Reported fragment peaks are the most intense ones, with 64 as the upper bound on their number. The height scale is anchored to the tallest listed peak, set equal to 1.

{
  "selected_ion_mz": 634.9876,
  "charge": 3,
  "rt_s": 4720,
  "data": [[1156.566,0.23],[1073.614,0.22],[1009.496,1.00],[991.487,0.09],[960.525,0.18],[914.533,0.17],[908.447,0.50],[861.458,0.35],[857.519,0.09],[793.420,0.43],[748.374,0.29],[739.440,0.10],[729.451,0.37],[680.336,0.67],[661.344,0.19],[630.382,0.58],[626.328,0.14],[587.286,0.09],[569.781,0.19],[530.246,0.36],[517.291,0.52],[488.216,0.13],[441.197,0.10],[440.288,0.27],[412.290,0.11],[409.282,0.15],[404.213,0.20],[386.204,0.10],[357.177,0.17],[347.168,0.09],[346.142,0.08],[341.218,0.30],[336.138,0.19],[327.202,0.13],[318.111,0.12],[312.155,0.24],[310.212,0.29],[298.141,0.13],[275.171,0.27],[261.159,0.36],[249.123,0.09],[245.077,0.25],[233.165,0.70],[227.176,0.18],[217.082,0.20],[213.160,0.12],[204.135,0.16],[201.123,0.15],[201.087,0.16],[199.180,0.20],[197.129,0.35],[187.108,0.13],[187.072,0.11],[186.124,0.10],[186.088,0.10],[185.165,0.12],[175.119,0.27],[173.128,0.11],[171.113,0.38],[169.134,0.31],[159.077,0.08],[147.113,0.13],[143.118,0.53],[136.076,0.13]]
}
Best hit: AVADMVDADTGQVILEAGK
Reliability: 99%
Monoisotopic mass: 1901.9404 Da
Precursor mass error: +0.3 ppm
Matched intensity: 27%
Backbone bonds with an ion: 12 of 18
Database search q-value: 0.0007
Protein: DNA-directed RNA polymerase subunit beta (rpoB, A0ABX6EIZ4)
Fragment ions:
147.113 y1
204.135 y2
275.171 y3
404.213 y4
630.382 y6
729.451 y7
857.519 y8
914.533 y9
171.113 b2
357.177 b4
488.216 b5
587.286 b6
186.124 y2-H2O
187.108 y2-NH3
386.204 y4-H2O
143.118 a2
318.111 internal ADM
341.218 internal QVI
346.142 internal DMV

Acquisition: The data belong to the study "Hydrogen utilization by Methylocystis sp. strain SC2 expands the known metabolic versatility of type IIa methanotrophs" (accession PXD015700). The sample was obtained from Methylocystis hydrogenophila. Conditions of this sample: strain: SC2; material: cells. Protease used: trypsin. The data come from Q Exactive.